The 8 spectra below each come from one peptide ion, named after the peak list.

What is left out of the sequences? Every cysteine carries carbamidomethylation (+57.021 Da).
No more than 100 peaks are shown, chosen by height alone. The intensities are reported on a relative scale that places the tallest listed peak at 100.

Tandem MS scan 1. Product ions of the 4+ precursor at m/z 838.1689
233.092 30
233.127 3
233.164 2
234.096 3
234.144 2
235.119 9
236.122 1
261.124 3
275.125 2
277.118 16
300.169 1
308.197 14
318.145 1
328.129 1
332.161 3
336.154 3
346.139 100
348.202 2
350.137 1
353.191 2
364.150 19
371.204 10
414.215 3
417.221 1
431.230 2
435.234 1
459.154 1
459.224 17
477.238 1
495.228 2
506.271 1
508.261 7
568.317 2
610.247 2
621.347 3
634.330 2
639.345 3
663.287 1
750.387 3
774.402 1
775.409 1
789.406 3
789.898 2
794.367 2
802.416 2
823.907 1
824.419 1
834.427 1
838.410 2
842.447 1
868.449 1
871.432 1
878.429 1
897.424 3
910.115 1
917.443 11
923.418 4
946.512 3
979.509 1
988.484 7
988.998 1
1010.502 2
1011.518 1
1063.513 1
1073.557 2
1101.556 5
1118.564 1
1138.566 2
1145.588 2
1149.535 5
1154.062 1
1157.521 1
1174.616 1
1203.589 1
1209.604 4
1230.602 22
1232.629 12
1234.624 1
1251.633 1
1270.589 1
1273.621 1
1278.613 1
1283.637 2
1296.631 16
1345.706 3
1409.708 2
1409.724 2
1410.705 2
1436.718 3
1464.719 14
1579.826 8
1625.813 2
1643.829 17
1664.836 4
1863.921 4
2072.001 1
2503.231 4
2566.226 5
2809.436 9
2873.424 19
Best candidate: [+42.0106]-AYSLPPLPYAYDALEPHISAQIM[+15.9949]ELHHSK
Conf.: 99%
Explained intensity: 68%; From protein: Superoxide dismutase (BJF96_g6510, A0A2J8FSM9); Position in protein: 2-30; Species: Verticillium dahliae; Order not shown by the fragments: A1-Y2, P5-L7, P8-Y11, D12-A13, L14-E15, P16-H17, S28-K29
Annotation: int. PY-CO = 233.127; y2+ = 234.144; int. PH = 235.119; int. PH 13C = 236.122; int. PY = 261.124; int. HH = 275.125; b2+ = 277.118; int. LPP = 308.197; int. PYA = 332.161; a3+ = 336.154; b3-H2O+ = 346.139; int. PHI = 348.202; int. AYD = 350.137; y3-H2O+ = 353.191; b3+ = 364.150; y3+ = 371.204; int. PHIS = 435.234; b4-H2O+ = 459.224; b4+ = 477.238; int. PHISA = 506.271; y4+ = 508.261; int. PYAYD = 610.247; y5+ = 621.347; int. PHISAQ = 634.330; int. PPLPYA = 639.345; y6+ = 750.387; y15-NH3++ = 878.429; y7+ = 897.424; y8-CH4SO+ = 946.512; y8+ = 1010.502; y9+ = 1138.566; y10+ = 1209.604; y11-CH4SO+ = 1232.629; y11-H2O+ = 1278.613; y11+ = 1296.631; y12+ = 1409.724; b13+ = 1464.719; y14-CH4SO+ = 1579.826; y14-H2O+ = 1625.813; y14+ = 1643.829; y18+ = 2072.001; y22+ = 2566.226; y25-CH4SO+ = 2809.436; y25+ = 2873.424

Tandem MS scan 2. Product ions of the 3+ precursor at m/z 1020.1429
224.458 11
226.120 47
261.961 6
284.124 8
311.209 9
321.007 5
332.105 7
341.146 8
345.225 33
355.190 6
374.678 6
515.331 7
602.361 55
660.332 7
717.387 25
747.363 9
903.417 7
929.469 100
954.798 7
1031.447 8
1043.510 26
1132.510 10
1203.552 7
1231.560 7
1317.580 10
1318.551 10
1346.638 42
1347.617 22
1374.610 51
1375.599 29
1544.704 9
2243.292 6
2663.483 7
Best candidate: APFPSTNSTTQVDPAGLGGGCNPDDSGIGIR
Conf.: 90%
Explained intensity: 74%; From protein: RFX-type winged-helix domain-containing protein (BJF96_g1402, A0A2J8E2X3); Position in protein: 734-764; Species: Verticillium dahliae; Order not shown by the fragments: A1-T9, T10-Q11, V12-D13, P14-A15, G16-L17, P23-D24, G27-I28, G29-R31
Annotation: int. PAG = 226.120; int. DPA = 284.124; int. GCN = 332.105; int. DPAG = 341.146; y3+ = 345.225; y5+ = 515.331; y6+ = 602.361; y7+ = 717.387; b9+ = 903.417; y9+ = 929.469; y10+ = 1043.510; b11+ = 1132.510; y11+ = 1203.552; y13+ = 1317.580; b13+ = 1346.638; y14+ = 1374.610; y16+ = 1544.704

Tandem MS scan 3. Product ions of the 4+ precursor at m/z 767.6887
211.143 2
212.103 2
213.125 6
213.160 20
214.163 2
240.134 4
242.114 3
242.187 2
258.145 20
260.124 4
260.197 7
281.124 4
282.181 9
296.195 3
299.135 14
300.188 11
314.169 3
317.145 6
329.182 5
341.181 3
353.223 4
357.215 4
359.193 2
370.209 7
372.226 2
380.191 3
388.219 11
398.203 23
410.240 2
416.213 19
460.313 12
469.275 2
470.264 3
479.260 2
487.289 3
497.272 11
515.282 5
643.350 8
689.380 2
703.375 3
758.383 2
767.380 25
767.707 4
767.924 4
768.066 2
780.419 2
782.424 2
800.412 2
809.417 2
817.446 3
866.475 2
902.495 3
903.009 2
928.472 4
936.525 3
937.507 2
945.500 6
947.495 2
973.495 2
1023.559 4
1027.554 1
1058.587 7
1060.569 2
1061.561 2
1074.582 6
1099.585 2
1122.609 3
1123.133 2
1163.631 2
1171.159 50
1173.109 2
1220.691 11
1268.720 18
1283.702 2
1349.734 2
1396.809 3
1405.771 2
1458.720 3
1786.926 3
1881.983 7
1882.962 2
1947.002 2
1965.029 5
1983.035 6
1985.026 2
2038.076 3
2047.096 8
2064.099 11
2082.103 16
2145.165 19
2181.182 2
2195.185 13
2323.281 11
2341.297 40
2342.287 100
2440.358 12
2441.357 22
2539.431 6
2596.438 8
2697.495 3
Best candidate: VISATGVVPVVNQIERHPLLQQNDTVIK
Conf.: 99%
Explained intensity: 61%; Order not shown by the fragments: V1-I2, N12-Q13, I14-R16, P18-L19, N23-D24, T25-V26, I27-K28
Annotation: b2+ = 213.160; b2+ 13C = 214.163; int. TGV-H2O = 240.134; int. SAT-H2O = 242.114; y2-H2O+ = 242.187; int. TGV = 258.145; int. SAT = 260.124; y2+ = 260.197; b3-H2O+ = 282.181; int. VVP = 296.195; b3+ = 300.188; int. SATG = 317.145; int. ATGV = 329.182; b4-H2O+ = 353.223; int. TGVV = 357.215; int. LQQ = 370.209; int. PVVN = 410.240; y4+ = 460.313; y6+ = 689.380; y7-NH3+ = 800.412; y7+ = 817.446; y15++ = 902.495; y8-NH3+ = 928.472; y8+ = 945.500; y17++ = 1023.559; y9+ = 1058.587; y19++ = 1122.609; y20++ = 1171.159; y21++ = 1220.691; y11+ = 1268.720; y12+ = 1405.771; y18+ = 2145.165; y20-H2O+ = 2323.281; y20+ = 2341.297; y20+ 13C = 2342.287; y21+ = 2440.358; y21+ 13C = 2441.357; y22+ = 2539.431; y23+ = 2596.438; y24+ = 2697.495

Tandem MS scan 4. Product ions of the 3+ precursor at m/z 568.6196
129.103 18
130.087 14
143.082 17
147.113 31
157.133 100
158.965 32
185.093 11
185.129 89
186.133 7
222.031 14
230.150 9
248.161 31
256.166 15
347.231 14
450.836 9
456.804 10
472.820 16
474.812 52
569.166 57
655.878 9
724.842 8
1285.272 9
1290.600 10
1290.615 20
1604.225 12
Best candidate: LAAASPSTEEREDVTK
Conf.: 90%
Explained intensity: 63%; From protein: Endothelin-converting enzyme (BJF96_g6843, A0A444RT65); Position in protein: 283-298; Species: Verticillium dahliae; Order not shown by the fragments: L1-A2, A4-S5, P6-D13
Annotation: y1-H2O+ = 129.103; y1-NH3+ = 130.087; int. AA = 143.082; y1+ = 147.113; a2+ = 157.133; int. SP = 185.093; b2+ = 185.129; b2+ 13C = 186.133; y2-H2O+ = 230.150; y2+ = 248.161; b3+ = 256.166; y3+ = 347.231; y13++ = 724.842; y11+ = 1290.615

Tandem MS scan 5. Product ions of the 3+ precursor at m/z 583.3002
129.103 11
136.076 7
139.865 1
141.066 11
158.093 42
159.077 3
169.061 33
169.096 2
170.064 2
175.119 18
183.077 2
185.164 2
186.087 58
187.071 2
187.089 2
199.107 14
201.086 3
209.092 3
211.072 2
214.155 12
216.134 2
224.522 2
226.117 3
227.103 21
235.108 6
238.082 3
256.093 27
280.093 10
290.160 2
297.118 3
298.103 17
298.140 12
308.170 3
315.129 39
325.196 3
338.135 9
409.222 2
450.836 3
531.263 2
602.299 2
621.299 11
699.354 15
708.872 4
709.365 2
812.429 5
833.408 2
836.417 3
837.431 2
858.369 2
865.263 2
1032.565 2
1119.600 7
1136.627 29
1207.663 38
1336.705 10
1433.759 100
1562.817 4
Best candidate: NAEPEAPARLPAGGAGNR
Conf.: 99%
Explained intensity: 77%; From protein: Hyaluronan/mRNA-binding protein domain-containing protein (BJF96_g4464, A0A2J8E6J3); Position in protein: 39-56; Species: Verticillium dahliae; Order not shown by the fragments: N1-A2, P7-R9, G13-N17
Annotation: a2+ = 158.093; b2-NH3+ = 169.061; int. AP = 169.096; b2-NH3+ 13C = 170.064; y1+ = 175.119; int. AE-H2O = 183.077; b2+ = 186.087; b2+ 13C = 187.089; int. EP-CO = 199.107; int. AE = 201.086; int. EP-H2O = 209.092; int. PAG = 226.117; int. EP = 227.103; b3-H2O+ = 297.118; b3-NH3+ = 298.103; int. AEP = 298.140; b3+ = 315.129; int. PAR = 325.196; y6+ = 531.263; y7+ = 602.299; y8+ = 699.354; y15-NH3++ = 708.872; y9+ = 812.429; y12-NH3+ = 1119.600; y12+ = 1136.627; y13+ = 1207.663; y14+ = 1336.705; y15+ = 1433.759

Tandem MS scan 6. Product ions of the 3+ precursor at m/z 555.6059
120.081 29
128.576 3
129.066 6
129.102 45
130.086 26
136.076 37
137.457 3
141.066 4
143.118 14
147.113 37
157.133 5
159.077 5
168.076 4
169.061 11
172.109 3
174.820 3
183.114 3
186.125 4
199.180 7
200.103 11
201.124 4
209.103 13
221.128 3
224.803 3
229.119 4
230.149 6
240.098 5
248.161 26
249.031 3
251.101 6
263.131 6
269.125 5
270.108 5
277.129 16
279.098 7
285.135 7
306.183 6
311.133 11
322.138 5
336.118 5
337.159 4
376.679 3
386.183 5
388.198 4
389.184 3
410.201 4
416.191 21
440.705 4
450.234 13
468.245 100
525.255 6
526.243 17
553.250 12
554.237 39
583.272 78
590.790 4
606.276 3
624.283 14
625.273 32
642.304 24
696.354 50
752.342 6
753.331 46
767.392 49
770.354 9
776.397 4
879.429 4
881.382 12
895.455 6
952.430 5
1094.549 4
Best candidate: QGTFHAQQAIDYGTK
Conf.: 99%
Explained intensity: 83%; From protein: Succinate--CoA ligase [ADP-forming] subunit alpha, mitochondrial (BJF96_g9706, A0A2J8DGA1); Position in protein: 55-69; Species: Verticillium dahliae; Order not shown by the fragments: Q1-H5, Y12-G13
Annotation: Imm-F = 120.081; y1-H2O+ = 129.102; y1-NH3+ = 130.086; Imm-Y = 136.076; int. GT-H2O = 141.066; y1+ = 147.113; int. GT = 159.077; b2-H2O+ = 168.076; b2-NH3+ = 169.061; int. AQ-CO = 172.109; int. AQ = 200.103; int. ID-CO = 201.124; int. HA = 209.103; int. ID = 229.119; y2-H2O+ = 230.149; y2+ = 248.161; int. DY-CO = 251.101; b3-H2O+ = 269.125; b3-NH3+ = 270.108; b5-H2O++ = 277.129; int. DY = 279.098; int. FH = 285.135; int. YGT = 322.138; int. DYG = 336.118; int. HAQ = 337.159; b7-H2O++ = 376.679; int. TFH = 386.183; b4-H2O+ = 416.191; b8-H2O++ = 440.705; y4-H2O+ = 450.234; y4+ = 468.245; b5-H2O+ = 553.250; y5+ = 583.272; b6-H2O+ = 624.283; b6-NH3+ = 625.273; b6+ = 642.304; y6+ = 696.354; b7-H2O+ = 752.342; b7-NH3+ = 753.331; y7+ = 767.392; b7+ = 770.354; b8-NH3+ = 881.382; y8+ = 895.455; b9-NH3+ = 952.430; y10+ = 1094.549

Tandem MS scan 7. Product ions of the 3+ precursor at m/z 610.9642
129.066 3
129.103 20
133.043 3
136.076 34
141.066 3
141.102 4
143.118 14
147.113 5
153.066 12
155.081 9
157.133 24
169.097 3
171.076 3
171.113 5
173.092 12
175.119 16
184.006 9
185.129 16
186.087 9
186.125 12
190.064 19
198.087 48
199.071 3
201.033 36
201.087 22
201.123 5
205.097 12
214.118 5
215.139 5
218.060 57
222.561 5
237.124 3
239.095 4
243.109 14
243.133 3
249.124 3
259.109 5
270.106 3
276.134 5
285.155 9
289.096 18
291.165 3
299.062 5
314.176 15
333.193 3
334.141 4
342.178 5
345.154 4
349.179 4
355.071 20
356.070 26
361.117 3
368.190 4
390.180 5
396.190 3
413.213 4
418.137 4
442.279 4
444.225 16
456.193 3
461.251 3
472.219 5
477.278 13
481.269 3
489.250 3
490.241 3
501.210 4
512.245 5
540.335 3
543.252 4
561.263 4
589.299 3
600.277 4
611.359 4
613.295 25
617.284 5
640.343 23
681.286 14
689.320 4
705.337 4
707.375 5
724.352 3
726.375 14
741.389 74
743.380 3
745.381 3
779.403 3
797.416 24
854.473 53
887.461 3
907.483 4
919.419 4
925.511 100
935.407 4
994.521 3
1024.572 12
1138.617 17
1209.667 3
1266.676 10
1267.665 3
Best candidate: GCAEFGANVAITYSSRK
Conf.: 99%
Explained intensity: 59%; From protein: L-xylulose reductase (BJF96_g3324, A0A2J8C9H0); Position in protein: 39-55; Species: Verticillium dahliae; Order not shown by the fragments: G1-C2, S14-R16
Annotation: int. GA = 129.066; y1-H2O+ = 129.103; Imm-C(cam) = 133.043; Imm-Y = 136.076; int. VA-CO = 143.118; y1+ = 147.113; int. AI-CO = 157.133; int. VA = 171.113; int. AE-CO = 173.092; int. AI = 185.129; int. AN = 186.087; int. NV-CO = 186.125; a2+ = 190.064; int. AE = 201.087; int. FG = 205.097; int. NV = 214.118; int. IT = 215.139; b2+ = 218.060; int. GAN = 243.109; int. FGA = 276.134; int. ANV = 285.155; b3+ = 289.096; int. EFG = 334.141; int. GANV = 342.178; int. CAE = 361.117; int. FGAN = 390.180; b4+ = 418.137; y4+ = 477.278; y5+ = 640.343; y13++ = 707.375; y6-NH3+ = 724.352; y6+ = 741.389; y7+ = 854.473; y8-H2O+ = 907.483; y8+ = 925.511; y9+ = 1024.572; y10+ = 1138.617; y11+ = 1209.667; y12+ = 1266.676

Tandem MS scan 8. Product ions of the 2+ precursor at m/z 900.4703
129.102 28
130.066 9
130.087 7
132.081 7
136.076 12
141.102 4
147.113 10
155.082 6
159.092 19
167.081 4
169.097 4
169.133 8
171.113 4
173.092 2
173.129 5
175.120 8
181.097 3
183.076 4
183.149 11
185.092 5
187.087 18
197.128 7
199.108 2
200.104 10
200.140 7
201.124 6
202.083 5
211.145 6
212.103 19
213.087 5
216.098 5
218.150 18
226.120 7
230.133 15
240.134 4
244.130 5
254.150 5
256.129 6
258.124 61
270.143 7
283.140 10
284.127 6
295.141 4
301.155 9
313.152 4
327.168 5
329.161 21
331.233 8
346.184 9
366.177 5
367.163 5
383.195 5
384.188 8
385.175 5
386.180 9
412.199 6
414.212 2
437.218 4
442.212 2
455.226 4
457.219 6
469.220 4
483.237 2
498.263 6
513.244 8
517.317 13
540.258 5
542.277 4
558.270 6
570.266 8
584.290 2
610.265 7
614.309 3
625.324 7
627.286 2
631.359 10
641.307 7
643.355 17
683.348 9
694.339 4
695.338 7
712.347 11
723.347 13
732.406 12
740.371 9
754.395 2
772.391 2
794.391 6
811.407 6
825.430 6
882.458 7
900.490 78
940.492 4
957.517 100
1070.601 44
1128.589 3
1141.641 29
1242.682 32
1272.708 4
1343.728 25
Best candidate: AWAQTTALGPATNWIAK
Conf.: 90%
Explained intensity: 58%; Order not shown by the fragments: A1-W2, G9-A11
Annotation: y1-H2O+ = 129.102; y1-NH3+ = 130.087; int. PA-CO = 141.102; y1+ = 147.113; int. GP = 155.082; Imm-W = 159.092; int. PA = 169.097; int. LG = 171.113; int. TA = 173.092; int. AQ = 200.104; y2-H2O+ = 200.140; y2-NH3+ = 201.124; int. TN = 216.098; y2+ = 218.150; int. GPA = 226.120; a2+ = 230.133; b2+ = 258.124; int. PAT = 270.143; int. GPAT = 327.168; b3+ = 329.161; y3+ = 331.233; int. PATN = 384.188; int. WAQ = 386.180; int. NWI = 414.212; b4+ = 457.219; y4+ = 517.317; b5-H2O+ = 540.258; b5+ = 558.270; int. PATNW = 570.266; y5+ = 631.359; b6-H2O+ = 641.307; int. PATNWI = 683.348; b7-H2O+ = 712.347; y6+ = 732.406; b8-H2O+ = 825.430; b9-H2O+ = 882.458; y9-NH3+ = 940.492; y9+ = 957.517; y10+ = 1070.601; y11+ = 1141.641; y12+ = 1242.682; y13+ = 1343.728

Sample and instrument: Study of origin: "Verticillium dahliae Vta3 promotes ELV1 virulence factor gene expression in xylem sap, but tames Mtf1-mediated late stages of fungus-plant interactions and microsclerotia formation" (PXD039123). The sample material stems from Verticillium dahliae JR2. The study examines how the transcription factor Vta3 of the tomato wilt fungus Verticillium dahliae controls virulence genes and the regulator Mtf1. For proteomics, GFP-Trap pull-downs from the wild type, a free-GFP strain and a Vta3-GFP strain tested whether Mtf1 co-purifies with Vta3. Digestion of the proteins employed trypsin. Spectra were acquired on Q Exactive HF. The software merged each recognised isotope cluster into one peak at charge 1.